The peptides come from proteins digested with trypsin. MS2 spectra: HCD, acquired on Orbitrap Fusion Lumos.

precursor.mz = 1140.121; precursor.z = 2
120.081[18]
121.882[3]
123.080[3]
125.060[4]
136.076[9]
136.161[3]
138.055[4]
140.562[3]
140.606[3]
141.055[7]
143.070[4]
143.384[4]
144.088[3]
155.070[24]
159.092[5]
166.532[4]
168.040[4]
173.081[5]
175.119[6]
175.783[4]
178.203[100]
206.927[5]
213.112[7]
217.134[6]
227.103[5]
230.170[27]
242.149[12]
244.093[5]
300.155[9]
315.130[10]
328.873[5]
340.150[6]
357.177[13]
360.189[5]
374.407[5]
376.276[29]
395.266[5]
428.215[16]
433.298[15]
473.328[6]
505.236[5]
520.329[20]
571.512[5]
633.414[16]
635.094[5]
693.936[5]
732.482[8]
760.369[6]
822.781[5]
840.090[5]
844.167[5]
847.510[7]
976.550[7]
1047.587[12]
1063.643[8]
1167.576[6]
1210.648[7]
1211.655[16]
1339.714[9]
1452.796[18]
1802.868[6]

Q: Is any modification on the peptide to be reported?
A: Yes - a TMT 6/10/11-plex tag on K19.

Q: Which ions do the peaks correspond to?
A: y1 +K[+229.1629] at 376.276 | y2 +G at 433.298 | y3 +S at 520.329 | y4 +L at 633.414 | y5 +V at 732.482 | y6 +D at 847.510 | y7 +E at 976.550 | y8 +A at 1047.587 | y9 +Y at 1210.648 | b2 +IQ at 242.149 | b3 +D at 357.177 | b4 +A at 428.215 | b3-NH3 at 340.150 | int(DAL) at 300.155 | int(QDA) at 315.130 | Imm-Y at 136.076 | intact tag at 230.170

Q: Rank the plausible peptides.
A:
1. IQDALSTVLQYAEDVLSGK[+229.1629] (0.99)

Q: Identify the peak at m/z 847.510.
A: m/z: 847.510 | Ion: y6 | Description: the last 6 residues (DVLSGK), charge 1+